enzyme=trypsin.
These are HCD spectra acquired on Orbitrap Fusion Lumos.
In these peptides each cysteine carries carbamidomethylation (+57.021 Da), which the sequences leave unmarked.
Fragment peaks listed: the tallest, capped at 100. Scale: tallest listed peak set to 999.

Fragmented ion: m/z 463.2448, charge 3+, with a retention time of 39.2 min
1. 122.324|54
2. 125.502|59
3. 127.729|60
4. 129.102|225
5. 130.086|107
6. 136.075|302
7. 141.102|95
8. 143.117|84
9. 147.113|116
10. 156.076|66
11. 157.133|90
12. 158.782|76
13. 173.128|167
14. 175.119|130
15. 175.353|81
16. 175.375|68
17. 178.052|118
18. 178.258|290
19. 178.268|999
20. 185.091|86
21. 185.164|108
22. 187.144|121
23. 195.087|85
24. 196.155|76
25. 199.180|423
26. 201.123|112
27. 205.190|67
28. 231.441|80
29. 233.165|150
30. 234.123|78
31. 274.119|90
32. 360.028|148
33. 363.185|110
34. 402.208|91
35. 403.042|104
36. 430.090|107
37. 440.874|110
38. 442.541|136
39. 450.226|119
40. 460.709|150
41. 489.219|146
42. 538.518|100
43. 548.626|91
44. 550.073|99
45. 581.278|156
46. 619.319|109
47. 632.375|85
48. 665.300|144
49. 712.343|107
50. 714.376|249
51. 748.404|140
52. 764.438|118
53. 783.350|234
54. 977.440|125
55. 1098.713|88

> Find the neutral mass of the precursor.
Multiplying (m/z − 1.00728) by 3 gives a neutral mass of 1386.713 Da.

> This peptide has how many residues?
13 residues.

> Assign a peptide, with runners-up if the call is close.
IIALGHSGFETDK
Certainty: secure

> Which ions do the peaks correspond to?
129.102 (y1-H2O) | 130.086 (y1-NH3) | 147.113 (y1) | 199.180 (a2) | 363.185 (y3) | 460.709 (y8²⁺) | 489.219 (y9²⁺) | 581.278 (y11²⁺) | 783.350 (y7) | 977.440 (y9)